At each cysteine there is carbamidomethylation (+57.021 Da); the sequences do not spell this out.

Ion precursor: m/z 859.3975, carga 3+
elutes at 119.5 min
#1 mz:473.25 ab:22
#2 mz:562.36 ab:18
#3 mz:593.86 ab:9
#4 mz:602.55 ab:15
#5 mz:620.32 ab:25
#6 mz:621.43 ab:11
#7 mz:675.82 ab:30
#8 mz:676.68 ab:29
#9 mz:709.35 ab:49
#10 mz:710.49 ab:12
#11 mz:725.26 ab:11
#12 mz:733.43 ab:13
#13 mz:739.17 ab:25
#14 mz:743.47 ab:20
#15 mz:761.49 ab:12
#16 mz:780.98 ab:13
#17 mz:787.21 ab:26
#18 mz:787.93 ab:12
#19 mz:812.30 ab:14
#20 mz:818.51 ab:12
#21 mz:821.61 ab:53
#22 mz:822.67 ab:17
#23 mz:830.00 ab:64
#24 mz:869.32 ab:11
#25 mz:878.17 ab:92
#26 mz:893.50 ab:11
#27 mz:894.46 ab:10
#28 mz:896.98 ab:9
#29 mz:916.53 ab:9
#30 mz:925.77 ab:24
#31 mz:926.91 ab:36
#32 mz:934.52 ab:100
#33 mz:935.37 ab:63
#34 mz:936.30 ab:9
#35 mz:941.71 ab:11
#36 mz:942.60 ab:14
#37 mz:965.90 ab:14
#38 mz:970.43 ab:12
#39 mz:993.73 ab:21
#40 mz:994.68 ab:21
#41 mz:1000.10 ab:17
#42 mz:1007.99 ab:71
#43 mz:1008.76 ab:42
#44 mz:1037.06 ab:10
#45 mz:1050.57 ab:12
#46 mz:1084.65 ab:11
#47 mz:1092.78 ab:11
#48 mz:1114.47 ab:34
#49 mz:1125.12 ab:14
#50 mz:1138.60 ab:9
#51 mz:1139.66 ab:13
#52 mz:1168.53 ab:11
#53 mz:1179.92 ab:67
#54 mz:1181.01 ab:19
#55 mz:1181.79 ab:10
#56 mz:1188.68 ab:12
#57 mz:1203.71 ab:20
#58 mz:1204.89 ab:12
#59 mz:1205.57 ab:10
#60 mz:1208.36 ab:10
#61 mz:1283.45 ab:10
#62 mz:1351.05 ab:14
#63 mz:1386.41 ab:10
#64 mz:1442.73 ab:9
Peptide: NSLLGM(ox)EGANSIFSGFLLFPDMEA [0.90]
PTMs: oxidation on M6
Molecular formula: C115H174N26O37S2
Matched intensity: 47%
Cleavages seen: 11 of 23
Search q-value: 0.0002
Taxon: Homo sapiens
Observed mass: 2575.171 Da
Peak identities:
y5 562.36
b12 2+ 602.55
b13 2+ 675.82
y6 709.35
y6 isotope 710.49
b15-H2O 2+ 739.17
b7-H2O 743.47
b7 761.49
b8 818.51
b16 2+ 821.61
b17 2+ 878.17
b18-H2O 2+ 925.77
b18 2+ 934.52
b19 2+ 1007.99
b21 2+ 1114.47
y10 1139.66
b22 2+ 1179.92
b12 1203.71
b12 isotope 1204.89

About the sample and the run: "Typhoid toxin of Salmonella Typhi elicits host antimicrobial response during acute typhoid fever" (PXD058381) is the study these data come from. The sample comes from Homo sapiens. Enzymatic digestion was performed using trypsin. MS instrument: LTQ Orbitrap Elite | fragmentation: CID. Fragment m/z values are accurate only to about 0.5.